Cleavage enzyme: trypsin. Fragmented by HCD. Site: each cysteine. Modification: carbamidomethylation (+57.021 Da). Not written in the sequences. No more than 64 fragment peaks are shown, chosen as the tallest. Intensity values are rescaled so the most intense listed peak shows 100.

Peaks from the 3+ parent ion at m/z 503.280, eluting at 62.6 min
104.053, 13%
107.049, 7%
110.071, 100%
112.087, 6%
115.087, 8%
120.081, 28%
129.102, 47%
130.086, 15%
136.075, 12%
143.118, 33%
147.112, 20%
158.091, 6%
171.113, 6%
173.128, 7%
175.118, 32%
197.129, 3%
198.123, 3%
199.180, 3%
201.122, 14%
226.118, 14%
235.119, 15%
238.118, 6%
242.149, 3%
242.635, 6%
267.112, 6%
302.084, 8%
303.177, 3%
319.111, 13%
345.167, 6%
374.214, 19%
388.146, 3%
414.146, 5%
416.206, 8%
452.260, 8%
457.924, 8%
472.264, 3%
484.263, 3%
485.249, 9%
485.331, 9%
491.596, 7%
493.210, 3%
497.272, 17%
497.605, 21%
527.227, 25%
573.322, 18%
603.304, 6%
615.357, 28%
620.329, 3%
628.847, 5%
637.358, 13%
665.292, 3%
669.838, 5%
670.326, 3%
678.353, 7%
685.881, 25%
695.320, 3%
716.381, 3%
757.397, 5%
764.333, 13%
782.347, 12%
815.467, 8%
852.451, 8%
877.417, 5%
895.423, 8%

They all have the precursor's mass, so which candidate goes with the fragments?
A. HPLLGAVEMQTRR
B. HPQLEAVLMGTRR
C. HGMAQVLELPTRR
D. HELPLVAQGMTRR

Answer: B, HPQLEAVLMGTRR. Matched b and y ions per candidate: 4 for A, 7 for B, 2 for C and 4 for D.

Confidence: 90%
Assigned peaks:
110.071,imm. H
175.118,y1
685.881,y12++
497.605,precursor-NH3+++
573.322,y10++
497.272,precursor-H2O+++
235.119,b2
104.053,imm. M
637.358,y11++
815.467,y7-NH3
452.260,y8++
112.087,imm. R-NH3
603.304,y5-NH3
345.167,b3-H2O
158.091,y1-NH3
628.847,y11-NH3++
757.397,b7-H2O
620.329,y5
716.381,y6-NH3
472.264,y4-NH3